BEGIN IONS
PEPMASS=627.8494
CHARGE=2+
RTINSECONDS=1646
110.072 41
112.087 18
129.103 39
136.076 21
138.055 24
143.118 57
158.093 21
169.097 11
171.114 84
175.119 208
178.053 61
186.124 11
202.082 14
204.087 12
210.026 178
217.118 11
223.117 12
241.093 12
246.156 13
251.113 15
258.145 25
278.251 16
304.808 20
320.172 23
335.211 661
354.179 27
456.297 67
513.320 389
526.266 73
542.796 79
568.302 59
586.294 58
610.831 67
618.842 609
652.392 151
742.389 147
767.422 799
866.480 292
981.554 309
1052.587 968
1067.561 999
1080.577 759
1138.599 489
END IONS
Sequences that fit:
1. VASNVDRGPLAR, confident, 99%
Chemical formula: C52H91N19O17; Calculated monoisotopic mass: 1253.6840 Da; Error: +0.2 ppm; Explained intensity: 87%; Bonds covered: 7 of 11; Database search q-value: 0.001; Residues whose order the peaks leave open: V1-A2, N4-D6, P9-L10
Marked peaks:
m/z 112.087: immonium R-NH3
m/z 143.118: a(2)
m/z 158.093: y(1)-NH3
m/z 171.114: b(2)
m/z 175.119: y(1)
m/z 202.082: int(SN)
m/z 246.156: y(2)
m/z 258.145: b(3)
m/z 335.211: y(6) 2+
m/z 354.179: b(4)-H2O
m/z 456.297: y(4)
m/z 513.320: y(5)
m/z 542.796: y(10) 2+
m/z 586.294: b(6)
m/z 618.842: precursor-H2O 2+
m/z 652.392: y(6)-NH3
m/z 742.389: b(7)
m/z 767.422: y(7)-NH3
m/z 866.480: y(8)-NH3
m/z 1052.587: a(11)
m/z 1067.561: y(10)-NH3
m/z 1080.577: b(11)
m/z 1138.599: y(11)-NH3

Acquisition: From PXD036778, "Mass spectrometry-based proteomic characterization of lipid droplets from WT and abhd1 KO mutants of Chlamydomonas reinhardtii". The specimen is from Chlamydomonas reinhardtii. Proteins were subjected to digestion with trypsin. Analysis was carried out on Q Exactive HF.